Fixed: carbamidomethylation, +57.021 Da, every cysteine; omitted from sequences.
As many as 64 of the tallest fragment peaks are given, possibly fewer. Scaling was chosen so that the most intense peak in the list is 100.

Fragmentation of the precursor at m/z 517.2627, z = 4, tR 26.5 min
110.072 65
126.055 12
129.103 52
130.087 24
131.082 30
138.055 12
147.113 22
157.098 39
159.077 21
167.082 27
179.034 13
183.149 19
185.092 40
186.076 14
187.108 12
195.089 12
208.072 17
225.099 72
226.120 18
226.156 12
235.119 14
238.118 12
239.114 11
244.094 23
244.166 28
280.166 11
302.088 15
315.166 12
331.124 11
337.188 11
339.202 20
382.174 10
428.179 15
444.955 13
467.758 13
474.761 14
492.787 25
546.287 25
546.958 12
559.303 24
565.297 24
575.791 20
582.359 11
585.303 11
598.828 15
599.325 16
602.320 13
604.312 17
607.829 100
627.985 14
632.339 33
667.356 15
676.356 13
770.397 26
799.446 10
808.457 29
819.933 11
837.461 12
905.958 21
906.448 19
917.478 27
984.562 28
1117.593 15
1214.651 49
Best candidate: PSAGN[+0.9840]VSTHPSLSQRPGGSTK
Match confidence: 99%
Calculated monoisotopic mass: 2065.0188 Da
Precursor error: +1.4 ppm
Matched intensity: 59%
Bond coverage: 11 of 20
From protein: Trans-Golgi network integral membrane protein 2 (TGOLN2, O43493)
Precursor neutral mass: 2065.022 Da
Annotated peaks:
110.072 65 H immonium
126.055 12 unassigned
129.103 52 y1-H2O
130.087 24 y1-NH3
131.082 30 int SA-CO
138.055 12 unassigned
147.113 22 y1
157.098 39 a2
159.077 21 int SA
167.082 27 b2-H2O
179.034 13 unassigned
183.149 19 unassigned
185.092 40 b2
186.076 14 unassigned
187.108 12 int VS
195.089 12 unassigned
208.072 17 unassigned
225.099 72 unassigned
226.120 18 unassigned
226.156 12 unassigned
235.119 14 int HP
238.118 12 b3-H2O
239.114 11 int TH
244.094 23 int AGN[+0.9840]
244.166 28 unassigned
280.166 11 unassigned
302.088 15 unassigned
315.166 12 unassigned
331.124 11 int SAGN[+0.9840]
337.188 11 unassigned
339.202 20 unassigned
382.174 10 unassigned
428.179 15 b5
444.955 13 unassigned
467.758 13 unassigned
474.761 14 unassigned
492.787 25 unassigned
546.287 25 y6
546.958 12 y16+++
559.303 24 y11++
565.297 24 unassigned
575.791 20 unassigned
582.359 11 unassigned
585.303 11 y17+++
598.828 15 y12-H2O++
599.325 16 y12-H2O++ isotope
602.320 13 unassigned
604.312 17 y18+++
607.829 100 y12++
627.985 14 y19+++
632.339 33 unassigned
667.356 15 y13-H2O++
676.356 13 y13++
770.397 26 y15++
799.446 10 unassigned
808.457 29 unassigned
819.933 11 y16++
837.461 12 unassigned
905.958 21 y18++
906.448 19 unassigned
917.478 27 y9
984.562 28 unassigned
1117.593 15 y11
1214.651 49 y12

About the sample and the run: The sample is from Homo sapiens. The digesting enzyme was trypsin. Fragmentation mode: HCD.